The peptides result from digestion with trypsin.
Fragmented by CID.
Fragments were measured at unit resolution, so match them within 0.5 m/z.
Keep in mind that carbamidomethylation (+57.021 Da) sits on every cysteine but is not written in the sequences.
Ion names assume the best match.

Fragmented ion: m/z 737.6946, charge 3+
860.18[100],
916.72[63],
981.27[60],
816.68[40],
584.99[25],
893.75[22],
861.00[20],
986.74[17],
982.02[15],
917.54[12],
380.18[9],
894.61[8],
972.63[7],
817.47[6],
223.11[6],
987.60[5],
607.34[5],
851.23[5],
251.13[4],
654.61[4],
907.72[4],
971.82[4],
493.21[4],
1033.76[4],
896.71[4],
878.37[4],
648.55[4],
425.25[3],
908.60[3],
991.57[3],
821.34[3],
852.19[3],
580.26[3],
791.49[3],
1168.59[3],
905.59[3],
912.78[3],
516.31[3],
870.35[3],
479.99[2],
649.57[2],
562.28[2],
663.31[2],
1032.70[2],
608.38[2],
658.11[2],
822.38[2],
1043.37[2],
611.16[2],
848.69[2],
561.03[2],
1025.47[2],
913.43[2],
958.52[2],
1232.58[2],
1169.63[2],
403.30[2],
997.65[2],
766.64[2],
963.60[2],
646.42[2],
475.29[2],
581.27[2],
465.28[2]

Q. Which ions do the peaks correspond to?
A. a2 (223.11); b2 (251.13); b3 (380.18); b5 (580.26); y10^2 (584.99); y5 (607.34); y5 iso1 (608.38); y14^2 (816.68); y7 (821.34); y7 iso1 (822.38); y15^2 (860.18); y16^2 (916.72); y17^2 (981.27); b9 (1043.37); y10 (1168.59); y10 iso1 (1169.63)

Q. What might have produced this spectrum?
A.
* SYEISYNGEPLHLTPSEFK - 0.99

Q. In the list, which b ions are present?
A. b2, b3, b5 and b9.

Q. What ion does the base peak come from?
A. mz=860.18; ion=y15^2; description=the last 15 residues (SYNGEPLHLTPSEFK), charge 2+

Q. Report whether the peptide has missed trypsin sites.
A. None.